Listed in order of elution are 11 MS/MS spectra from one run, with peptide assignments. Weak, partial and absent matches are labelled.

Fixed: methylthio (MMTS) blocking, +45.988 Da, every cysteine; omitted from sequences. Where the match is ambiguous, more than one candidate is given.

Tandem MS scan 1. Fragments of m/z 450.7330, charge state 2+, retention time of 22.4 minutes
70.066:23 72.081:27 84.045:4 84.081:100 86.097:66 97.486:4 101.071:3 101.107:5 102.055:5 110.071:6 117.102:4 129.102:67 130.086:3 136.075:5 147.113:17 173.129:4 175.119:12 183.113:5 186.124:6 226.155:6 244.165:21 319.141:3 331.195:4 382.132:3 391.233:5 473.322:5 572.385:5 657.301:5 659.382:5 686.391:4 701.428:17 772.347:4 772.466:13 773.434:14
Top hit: KDHEFPK (prob. 65%)
Interpreted peaks: 70.066: imm. P, 84.045: imm. E-H2O, 84.081: imm. K-NH3, 101.107: a1, 102.055: imm. E, 110.071: imm. H, 129.102: y1-H2O, 130.086: y1-NH3, 147.113: y1, 226.155: y2-H2O, 244.165: y2, 391.233: y3, 657.301: b5
Apparently also in the isolation window: KAEVGLKR [z=2] - 175.119: y1, 473.322: y4, 572.385: y5, 701.428: y6, 772.466: y7

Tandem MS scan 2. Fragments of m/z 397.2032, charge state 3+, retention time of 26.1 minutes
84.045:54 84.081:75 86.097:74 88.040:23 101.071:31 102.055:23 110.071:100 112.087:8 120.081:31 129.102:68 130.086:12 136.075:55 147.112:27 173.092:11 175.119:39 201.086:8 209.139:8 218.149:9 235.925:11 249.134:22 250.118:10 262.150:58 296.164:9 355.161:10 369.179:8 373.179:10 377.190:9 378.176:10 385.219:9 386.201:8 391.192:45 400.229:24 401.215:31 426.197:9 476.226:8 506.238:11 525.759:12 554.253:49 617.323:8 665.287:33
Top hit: KHELQYESR (prob. 90%)
Bonds covered: 4 of 8; Species: Saccharomyces cerevisiae; Residues the ladder does not order: K1-Q5
Interpreted peaks: 84.045: imm. E-H2O, 84.081: imm. K-NH3, 86.097: imm. L/I, 101.071: imm. Q, 102.055: imm. E, 110.071: imm. H, 112.087: imm. R-NH3, 136.075: imm. Y, 175.119: y1, 249.134: b2-NH3, 262.150: y2, 373.179: y3-H2O, 377.190: b3-H2O, 378.176: b3-NH3, 391.192: y3, 554.253: y4, 665.287: y5-NH3

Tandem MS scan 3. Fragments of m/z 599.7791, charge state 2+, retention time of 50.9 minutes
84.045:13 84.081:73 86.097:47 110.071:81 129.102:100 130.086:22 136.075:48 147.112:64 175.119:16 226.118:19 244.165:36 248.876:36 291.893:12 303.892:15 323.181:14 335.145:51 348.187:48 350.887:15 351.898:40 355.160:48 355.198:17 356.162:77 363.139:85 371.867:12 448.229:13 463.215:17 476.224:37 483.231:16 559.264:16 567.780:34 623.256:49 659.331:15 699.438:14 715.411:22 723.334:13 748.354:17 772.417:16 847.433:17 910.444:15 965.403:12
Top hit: KQSMFNNDSK (prob. 60%)
Interpreted peaks: 84.045: imm. Q-NH3, 84.081: imm. K-NH3, 129.102: y1-H2O, 130.086: y1-NH3, 147.112: y1, 463.215: y4, 965.403: b8

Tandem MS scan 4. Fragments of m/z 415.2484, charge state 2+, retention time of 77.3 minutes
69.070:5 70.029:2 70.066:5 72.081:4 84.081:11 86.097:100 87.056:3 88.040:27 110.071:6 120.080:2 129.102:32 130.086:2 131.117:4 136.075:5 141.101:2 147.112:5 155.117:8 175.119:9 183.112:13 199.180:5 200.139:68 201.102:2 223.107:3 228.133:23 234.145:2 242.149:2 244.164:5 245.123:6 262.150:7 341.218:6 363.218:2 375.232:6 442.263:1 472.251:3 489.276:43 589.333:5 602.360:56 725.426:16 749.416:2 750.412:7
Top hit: NLINLSR (prob. 90%)
Bonds covered: 5 of 6; Residues the ladder does not order: N1-L2
Interpreted peaks: 86.097: imm. L/I, 87.056: a1, 175.119: y1, 200.139: a2, 228.133: b2, 245.123: y2-NH3, 262.150: y2, 341.218: b3, 375.232: y3, 472.251: y4-NH3, 489.276: y4, 602.360: y5

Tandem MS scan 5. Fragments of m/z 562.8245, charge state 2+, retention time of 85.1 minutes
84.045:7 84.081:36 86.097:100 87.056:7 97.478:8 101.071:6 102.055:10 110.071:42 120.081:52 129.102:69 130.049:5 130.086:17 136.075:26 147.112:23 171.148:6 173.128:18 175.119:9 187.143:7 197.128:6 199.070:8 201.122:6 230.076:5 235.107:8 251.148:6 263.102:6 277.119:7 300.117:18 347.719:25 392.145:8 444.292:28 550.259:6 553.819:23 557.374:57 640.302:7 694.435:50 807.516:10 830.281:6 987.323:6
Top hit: no confident match

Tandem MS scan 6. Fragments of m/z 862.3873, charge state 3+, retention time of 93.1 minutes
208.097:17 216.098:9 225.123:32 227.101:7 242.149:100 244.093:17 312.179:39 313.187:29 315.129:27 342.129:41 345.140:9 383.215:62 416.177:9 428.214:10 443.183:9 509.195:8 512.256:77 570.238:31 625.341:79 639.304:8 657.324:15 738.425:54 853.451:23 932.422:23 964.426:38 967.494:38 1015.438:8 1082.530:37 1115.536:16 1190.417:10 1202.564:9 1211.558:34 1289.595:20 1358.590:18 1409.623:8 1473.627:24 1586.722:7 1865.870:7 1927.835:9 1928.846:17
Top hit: no confident match

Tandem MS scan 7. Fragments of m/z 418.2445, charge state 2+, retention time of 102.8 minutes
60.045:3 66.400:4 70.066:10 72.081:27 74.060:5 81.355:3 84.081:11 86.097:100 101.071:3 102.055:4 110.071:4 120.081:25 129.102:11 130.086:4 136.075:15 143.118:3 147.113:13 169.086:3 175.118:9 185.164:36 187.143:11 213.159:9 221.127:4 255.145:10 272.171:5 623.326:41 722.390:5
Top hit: IVGFFPR (prob. 65%)
Interpreted peaks: 70.066: imm. P, 72.081: imm. V, 86.097: imm. L/I, 120.081: imm. F, 175.118: y1, 185.164: a2, 213.159: b2, 255.145: y2-NH3, 272.171: y2, 623.326: y5, 722.390: y6

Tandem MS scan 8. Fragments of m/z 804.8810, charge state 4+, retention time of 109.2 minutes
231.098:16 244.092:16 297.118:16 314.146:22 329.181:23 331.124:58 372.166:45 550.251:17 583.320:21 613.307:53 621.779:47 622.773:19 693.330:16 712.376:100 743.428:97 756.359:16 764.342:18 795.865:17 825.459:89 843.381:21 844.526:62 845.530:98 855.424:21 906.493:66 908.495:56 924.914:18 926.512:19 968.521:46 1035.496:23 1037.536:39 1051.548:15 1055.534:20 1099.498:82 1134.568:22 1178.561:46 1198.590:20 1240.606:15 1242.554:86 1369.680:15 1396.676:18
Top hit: unassigned

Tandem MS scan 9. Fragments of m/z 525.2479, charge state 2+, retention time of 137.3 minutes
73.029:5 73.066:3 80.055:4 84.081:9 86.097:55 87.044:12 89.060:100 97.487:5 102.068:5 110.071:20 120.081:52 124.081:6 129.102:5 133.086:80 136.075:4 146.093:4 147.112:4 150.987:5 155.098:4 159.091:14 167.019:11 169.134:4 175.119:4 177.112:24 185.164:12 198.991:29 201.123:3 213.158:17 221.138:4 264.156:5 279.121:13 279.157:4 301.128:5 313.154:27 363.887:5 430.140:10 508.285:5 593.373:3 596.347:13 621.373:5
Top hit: none found

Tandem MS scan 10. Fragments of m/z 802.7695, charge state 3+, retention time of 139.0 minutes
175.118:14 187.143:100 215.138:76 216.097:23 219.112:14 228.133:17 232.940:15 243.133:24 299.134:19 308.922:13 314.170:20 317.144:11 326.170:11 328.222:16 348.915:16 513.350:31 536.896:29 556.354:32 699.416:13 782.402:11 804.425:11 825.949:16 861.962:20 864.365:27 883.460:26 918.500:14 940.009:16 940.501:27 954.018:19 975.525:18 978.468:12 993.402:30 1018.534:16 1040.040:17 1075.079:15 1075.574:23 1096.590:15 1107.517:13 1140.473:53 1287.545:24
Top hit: no peptide assigned

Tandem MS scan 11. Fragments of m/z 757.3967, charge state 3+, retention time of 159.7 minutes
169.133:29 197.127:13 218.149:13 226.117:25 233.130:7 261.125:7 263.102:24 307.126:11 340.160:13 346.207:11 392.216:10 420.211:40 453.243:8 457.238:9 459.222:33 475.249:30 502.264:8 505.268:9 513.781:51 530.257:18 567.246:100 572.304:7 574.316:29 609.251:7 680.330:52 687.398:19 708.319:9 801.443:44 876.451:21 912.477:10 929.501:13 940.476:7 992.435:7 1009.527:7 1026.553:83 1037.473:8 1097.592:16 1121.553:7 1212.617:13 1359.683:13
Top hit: no confident match

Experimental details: The biological material was derived from Saccharomyces cerevisiae. Experimental condition: material: whole cell lysate, affinity pulldown eluate; medium: YPD; time: mid-exponential phase. Proteins were subjected to digestion with trypsin. The data come from Q Exactive.